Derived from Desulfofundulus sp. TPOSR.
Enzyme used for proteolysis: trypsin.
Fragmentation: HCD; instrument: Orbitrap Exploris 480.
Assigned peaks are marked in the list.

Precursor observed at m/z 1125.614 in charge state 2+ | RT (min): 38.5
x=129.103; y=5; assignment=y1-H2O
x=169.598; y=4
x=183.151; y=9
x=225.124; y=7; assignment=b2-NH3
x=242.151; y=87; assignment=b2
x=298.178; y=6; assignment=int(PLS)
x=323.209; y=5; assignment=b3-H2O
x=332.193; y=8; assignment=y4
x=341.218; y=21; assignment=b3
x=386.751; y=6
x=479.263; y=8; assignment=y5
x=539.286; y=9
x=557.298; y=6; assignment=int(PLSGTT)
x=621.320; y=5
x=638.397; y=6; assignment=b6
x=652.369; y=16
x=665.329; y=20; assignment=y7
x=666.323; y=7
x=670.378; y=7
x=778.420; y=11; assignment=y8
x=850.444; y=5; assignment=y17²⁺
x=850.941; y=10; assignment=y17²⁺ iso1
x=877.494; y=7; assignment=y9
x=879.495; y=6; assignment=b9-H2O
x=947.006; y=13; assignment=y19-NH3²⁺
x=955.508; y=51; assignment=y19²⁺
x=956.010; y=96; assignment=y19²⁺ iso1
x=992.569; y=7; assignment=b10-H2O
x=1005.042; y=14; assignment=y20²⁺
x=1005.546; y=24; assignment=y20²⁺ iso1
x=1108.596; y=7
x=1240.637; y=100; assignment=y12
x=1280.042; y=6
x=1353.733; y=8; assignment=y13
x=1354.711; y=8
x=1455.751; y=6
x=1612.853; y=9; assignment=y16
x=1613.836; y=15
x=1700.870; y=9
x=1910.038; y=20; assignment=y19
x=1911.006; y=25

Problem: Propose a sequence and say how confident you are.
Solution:
#1 IQVPLSGTTIPHEVIGEFGAGK (prob. 0.99)

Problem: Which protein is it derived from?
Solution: Small ribosomal subunit protein uS5 (rpsE, A0A6N7ILV8, Desulfofundulus thermobenzoicus), residues 72 to 93 (other genes whose proteins hold it: 1).

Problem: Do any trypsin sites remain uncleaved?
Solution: It has none.